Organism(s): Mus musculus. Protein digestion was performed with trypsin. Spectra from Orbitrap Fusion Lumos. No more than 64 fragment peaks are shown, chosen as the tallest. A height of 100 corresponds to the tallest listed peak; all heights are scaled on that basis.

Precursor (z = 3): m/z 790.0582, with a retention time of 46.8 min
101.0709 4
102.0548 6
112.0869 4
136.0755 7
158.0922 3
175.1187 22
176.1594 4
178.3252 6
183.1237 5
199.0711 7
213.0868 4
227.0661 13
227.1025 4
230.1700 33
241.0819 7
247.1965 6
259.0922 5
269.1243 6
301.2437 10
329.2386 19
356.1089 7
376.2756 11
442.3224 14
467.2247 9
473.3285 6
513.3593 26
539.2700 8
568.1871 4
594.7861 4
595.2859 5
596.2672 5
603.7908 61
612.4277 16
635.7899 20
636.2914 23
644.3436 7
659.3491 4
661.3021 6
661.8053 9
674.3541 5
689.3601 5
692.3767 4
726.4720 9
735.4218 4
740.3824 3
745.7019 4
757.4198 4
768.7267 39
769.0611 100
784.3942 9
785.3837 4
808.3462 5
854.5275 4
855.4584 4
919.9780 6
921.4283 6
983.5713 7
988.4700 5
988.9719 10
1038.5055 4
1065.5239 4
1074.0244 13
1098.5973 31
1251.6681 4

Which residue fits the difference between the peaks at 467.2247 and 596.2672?
The two peaks differ by 129.0425; this matches glutamate (E), residue mass 129.0426.

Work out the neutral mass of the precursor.
The neutral mass is 2367.153 Da, from (m/z − 1.00728) × 3.

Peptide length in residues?
It contains 17 residues.

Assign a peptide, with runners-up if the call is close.
1. [TMT6plex]-VLAVNQEN[Deamidated]ERLM[Oxidation]EEYER (0.99)

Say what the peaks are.
imm(Q) 101.0709 | imm(E) 102.0548 | imm(R-NH3) 112.0869 | imm(Y) 136.0755 | y1-NH3 158.0922 | y1 175.1187 | cleaved tag 230.1700 | a1 301.2437 | b1 329.2386 | b2 442.3224 | y3 467.2247 | b3 513.3593 | y4 596.2672 | y9-CH4SO++ 603.7908 | b4 612.4277 | y9++ 635.7899 | y9++ isotope 636.2914 | b10++ 692.3767 | b5 726.4720 | parent-CH4SO+++ 768.7267 | parent-CH4SO+++ isotope 769.0611 | y6-CH4SO 808.3462 | b6 854.5275 | y7-CH4SO 921.4283 | b7 983.5713 | b8 1098.5973

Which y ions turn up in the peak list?
y1, y3, y4 and y9.